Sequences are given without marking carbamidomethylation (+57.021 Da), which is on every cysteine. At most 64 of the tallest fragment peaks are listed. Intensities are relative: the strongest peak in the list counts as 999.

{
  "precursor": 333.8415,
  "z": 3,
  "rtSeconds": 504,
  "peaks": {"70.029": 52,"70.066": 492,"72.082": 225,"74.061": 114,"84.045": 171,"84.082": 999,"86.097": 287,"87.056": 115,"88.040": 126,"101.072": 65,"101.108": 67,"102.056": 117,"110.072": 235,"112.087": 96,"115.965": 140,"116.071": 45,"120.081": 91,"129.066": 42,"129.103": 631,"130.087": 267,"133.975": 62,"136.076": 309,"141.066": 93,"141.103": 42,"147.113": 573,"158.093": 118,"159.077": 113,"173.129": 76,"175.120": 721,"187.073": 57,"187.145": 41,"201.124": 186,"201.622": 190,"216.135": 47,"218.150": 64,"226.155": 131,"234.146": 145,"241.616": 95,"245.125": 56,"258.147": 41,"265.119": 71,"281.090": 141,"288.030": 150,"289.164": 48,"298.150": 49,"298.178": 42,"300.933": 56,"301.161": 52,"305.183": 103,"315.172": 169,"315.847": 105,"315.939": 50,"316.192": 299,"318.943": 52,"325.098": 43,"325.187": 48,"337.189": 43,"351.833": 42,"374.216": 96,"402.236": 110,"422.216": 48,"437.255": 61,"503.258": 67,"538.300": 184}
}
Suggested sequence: KPEENPASK
Confidence in the match: confident, 99%
Modified residues: none
Precursor mass error: -0.6 ppm
Share of listed intensity explained: 45%
Bond coverage: 5 of 8
Precursor neutral mass: 998.503 Da
Peak annotations: 147.113 is y1 | 74.061 is y1²⁺ | 234.146 is y2 | 305.183 is y3 | 402.236 is y4 | 201.622 is y4²⁺ | 226.155 is b2 | 129.103 is y1-H2O | 130.087 is y1-NH3 | 216.135 is y2-H2O | 337.189 is b3-H2O | 101.108 is a1 | 70.066 is immonium P | 84.045 is immonium E-H2O | 84.082 is immonium K-NH3 | 87.056 is immonium N | 102.056 is immonium E

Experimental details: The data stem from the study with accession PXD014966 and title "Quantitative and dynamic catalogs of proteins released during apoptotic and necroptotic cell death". Derived from Homo sapiens. Recorded for this sample: time: 1 h; method: label-free. Protein cleavage by trypsin. Precursors were fragmented using HCD.